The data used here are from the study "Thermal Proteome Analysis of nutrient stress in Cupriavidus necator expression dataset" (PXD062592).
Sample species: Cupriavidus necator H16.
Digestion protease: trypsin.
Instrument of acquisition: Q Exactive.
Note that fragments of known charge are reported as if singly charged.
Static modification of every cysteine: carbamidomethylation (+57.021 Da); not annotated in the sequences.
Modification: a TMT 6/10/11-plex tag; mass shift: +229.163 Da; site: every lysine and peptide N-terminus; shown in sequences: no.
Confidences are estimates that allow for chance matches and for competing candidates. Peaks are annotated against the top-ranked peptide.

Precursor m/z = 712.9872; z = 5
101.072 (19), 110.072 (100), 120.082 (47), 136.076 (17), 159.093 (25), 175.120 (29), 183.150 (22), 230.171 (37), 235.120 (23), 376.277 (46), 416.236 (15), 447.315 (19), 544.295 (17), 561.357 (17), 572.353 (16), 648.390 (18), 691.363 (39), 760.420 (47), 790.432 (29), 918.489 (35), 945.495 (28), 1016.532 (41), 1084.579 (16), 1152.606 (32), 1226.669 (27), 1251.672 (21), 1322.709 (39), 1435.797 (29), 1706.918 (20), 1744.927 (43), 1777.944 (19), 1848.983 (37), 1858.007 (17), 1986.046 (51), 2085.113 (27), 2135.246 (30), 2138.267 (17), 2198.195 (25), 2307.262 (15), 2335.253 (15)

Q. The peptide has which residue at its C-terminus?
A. R (arginine).

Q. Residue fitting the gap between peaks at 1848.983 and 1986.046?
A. Measured gap 137.063 versus residue mass 137.059: a match to histidine (H).

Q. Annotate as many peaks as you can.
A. y(1) 175.120 | y(5) 572.353 | y(7) 760.420 | y(9) 945.495 | y(10) 1016.532 | y(12) 1226.669 | b(2) 416.236 | b(3) 544.295 | b(4) 691.363 | b(5) 790.432 | b(6) 918.489 | b(8) 1152.606 | b(9) 1251.672 | b(10) 1322.709 | b(11) 1435.797 | b(14) 1706.918 | b(15) 1777.944 | b(16) 1848.983 | b(17) 1986.046 | b(18) 2085.113 | b(19) 2198.195 | b(20) 2335.253 | a(20) 2307.262 | internal PH 235.120 | immonium Q 101.072 | immonium H 110.072 | immonium F 120.082 | tag ion 230.171

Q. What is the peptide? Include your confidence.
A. ADQFVQPHVALVGDAAHVLHPLAGQGMNLGLR - 99%

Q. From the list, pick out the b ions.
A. b2, b3, b4, b5, b6, b8, b9, b10, b11, b14, b15, b16, b17, b18, b19 and b20.

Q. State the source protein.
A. FAD-binding Monooxygenase (H16_A3332, Q0K6H0), residues 317 to 348.

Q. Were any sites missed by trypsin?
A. It has none.

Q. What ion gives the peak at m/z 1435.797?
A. Peak at m/z 1435.797, assigned b(11): the first 11 residues (ADQFVQPHVAL), charge 1+.